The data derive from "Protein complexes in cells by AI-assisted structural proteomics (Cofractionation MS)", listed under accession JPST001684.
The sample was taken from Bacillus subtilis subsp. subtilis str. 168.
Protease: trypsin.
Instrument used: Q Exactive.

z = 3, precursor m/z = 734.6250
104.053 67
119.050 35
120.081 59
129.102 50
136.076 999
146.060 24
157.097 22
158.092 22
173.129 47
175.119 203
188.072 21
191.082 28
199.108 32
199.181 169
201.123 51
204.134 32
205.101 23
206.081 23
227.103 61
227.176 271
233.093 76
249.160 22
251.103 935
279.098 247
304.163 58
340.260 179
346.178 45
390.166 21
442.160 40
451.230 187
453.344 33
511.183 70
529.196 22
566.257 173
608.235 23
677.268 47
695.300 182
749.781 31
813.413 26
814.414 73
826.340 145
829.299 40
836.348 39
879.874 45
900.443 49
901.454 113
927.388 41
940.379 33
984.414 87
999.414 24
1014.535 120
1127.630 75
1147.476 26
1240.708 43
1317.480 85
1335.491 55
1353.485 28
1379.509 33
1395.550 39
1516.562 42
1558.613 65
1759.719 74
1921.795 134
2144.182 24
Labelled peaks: 104.053 (immonium M); 120.081 (immonium F); 136.076 (immonium Y); 158.092 (y1-NH3); 173.129 (SI-CO internal); 175.119 (y1); 201.123 (SI internal); 251.103 (a2); 279.098 (b2); 304.163 (y2); 442.160 (b3); 451.230 (y3); 511.183 (b4-H2O); 529.196 (b4); 566.257 (y4); 695.300 (y5); 826.340 (y6); 927.388 (y7); 984.414 (y8); 1147.476 (y9); 1379.509 (y11-H2O)
Plausible peptides:
* DYYSIYPEYGTMEDFER with an aluminium ion in place of three protons (+23.958 Da) (unlocalised) | 0.90
Protein's organism: Bacillus subtilis
Precursor neutral mass: 2200.853 Da